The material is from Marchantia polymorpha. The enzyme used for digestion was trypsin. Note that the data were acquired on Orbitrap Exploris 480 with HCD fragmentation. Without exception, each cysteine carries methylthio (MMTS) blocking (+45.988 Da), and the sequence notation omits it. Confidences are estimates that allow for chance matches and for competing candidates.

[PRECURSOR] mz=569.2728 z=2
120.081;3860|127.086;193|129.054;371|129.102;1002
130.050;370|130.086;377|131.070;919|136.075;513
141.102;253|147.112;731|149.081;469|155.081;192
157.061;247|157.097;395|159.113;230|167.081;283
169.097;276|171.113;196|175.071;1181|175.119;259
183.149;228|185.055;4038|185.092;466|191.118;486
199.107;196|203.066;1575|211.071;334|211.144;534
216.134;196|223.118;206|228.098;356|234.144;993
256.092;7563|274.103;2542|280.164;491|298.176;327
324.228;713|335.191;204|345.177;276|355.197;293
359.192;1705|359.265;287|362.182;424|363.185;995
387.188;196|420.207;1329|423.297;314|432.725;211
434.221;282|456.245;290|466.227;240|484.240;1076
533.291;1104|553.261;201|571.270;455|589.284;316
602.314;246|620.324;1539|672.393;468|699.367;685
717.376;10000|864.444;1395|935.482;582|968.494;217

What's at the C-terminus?
It is lysine (K).

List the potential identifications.
DSAFPSLGESK [almost certain]

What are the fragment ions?
147.112 = y1; 234.144 = y2; 363.185 = y3; 420.207 = y4; 533.291 = y5; 620.324 = y6; 717.376 = y7; 359.192 = y7²⁺; 864.444 = y8; 432.725 = y8²⁺; 935.482 = y9; 203.066 = b2; 274.103 = b3; 129.102 = y1-H2O; 130.086 = y1-NH3; 216.134 = y2-H2O; 345.177 = y3-H2O; 602.314 = y6-H2O; 699.367 = y7-H2O; 185.055 = b2-H2O; 256.092 = b3-H2O; 175.071 = a2; 157.097 = int PS-CO; 167.081 = int PS-H2O; 171.113 = int LG; 185.092 = int PS; 280.164 = int PSL-H2O; 298.176 = int PSL; 355.197 = int PSLG; 387.188 = int SLGE; 484.240 = int PSLGE; 571.270 = int PSLGES; 120.081 = Imm-F

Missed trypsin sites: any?
Missed cleavages: none.